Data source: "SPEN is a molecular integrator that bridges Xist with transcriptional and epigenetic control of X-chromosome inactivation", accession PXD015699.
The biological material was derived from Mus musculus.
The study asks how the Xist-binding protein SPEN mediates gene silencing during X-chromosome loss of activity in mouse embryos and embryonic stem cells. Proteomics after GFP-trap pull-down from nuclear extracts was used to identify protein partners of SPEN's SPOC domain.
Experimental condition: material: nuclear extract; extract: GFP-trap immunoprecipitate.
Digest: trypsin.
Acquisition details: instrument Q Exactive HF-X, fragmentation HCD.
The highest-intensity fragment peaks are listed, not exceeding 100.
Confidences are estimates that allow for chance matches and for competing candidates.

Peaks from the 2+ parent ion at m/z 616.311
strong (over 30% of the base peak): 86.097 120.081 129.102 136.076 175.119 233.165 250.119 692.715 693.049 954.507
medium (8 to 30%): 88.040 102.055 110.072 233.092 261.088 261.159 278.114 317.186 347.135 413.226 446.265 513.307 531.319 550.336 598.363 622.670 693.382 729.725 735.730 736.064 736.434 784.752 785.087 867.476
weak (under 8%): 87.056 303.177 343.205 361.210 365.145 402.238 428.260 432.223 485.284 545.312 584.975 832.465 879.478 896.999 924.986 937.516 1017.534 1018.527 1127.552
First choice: NYSMSVYLVR
ID confidence: confident
Other possibilities: none found
Molecular formula: C55H86N14O16S
Calculated mass: 1230.6067 Da
Matched intensity: 46%
Cleavages seen: 5 of 9
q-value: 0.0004
Source protein: E3 SUMO-protein ligase PIAS2 (Pias2, Q8C5D8)
Protein positions: 288-297
Organism: Mus musculus
Precursor neutral mass: 1230.607 Da
Residues whose order the peaks leave open: N1-Y2, S5-V6, Y7-V9
Assigned peaks: 86.097 = imm. L/I; 87.056 = a1; 136.076 = imm. Y; 175.119 = y1; 250.119 = a2; 261.088 = b2-NH3; 278.114 = b2; 347.135 = b3-H2O; 365.145 = b3; 550.336 = y4; 736.434 = y6; 867.476 = y7; 954.507 = y8